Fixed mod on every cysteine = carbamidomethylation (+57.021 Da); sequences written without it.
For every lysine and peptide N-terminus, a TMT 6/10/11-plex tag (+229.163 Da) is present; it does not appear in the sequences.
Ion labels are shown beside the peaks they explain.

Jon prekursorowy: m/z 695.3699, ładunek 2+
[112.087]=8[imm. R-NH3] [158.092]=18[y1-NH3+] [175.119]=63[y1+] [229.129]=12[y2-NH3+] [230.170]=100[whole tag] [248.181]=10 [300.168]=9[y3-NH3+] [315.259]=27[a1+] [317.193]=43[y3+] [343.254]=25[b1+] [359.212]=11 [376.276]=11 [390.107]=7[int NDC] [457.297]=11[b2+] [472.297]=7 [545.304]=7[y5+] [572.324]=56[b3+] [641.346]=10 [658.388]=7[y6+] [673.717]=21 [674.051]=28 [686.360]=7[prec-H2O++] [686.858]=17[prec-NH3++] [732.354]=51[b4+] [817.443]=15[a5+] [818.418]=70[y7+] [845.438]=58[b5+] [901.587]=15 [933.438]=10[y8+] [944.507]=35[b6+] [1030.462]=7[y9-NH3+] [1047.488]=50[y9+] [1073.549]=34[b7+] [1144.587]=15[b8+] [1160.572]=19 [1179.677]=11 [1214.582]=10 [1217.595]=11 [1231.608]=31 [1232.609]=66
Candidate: INDCIVEAAR [confident, 99%]
Molecular formula: C55[13C]4H101N16[15N]O19S; Precursor mass error: -2.3 ppm; Neutral mass: 1388.725 Da; Order not fixed by the main ion series: none

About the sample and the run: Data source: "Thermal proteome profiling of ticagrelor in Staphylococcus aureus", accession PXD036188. The sample is from Staphylococcus aureus. Experimental condition: tmt mix: ticagrelor doses and temperatures (2D thermal proteome profiling). Digestion was done with trypsin. The experiment used Q Exactive as its mass spectrometer.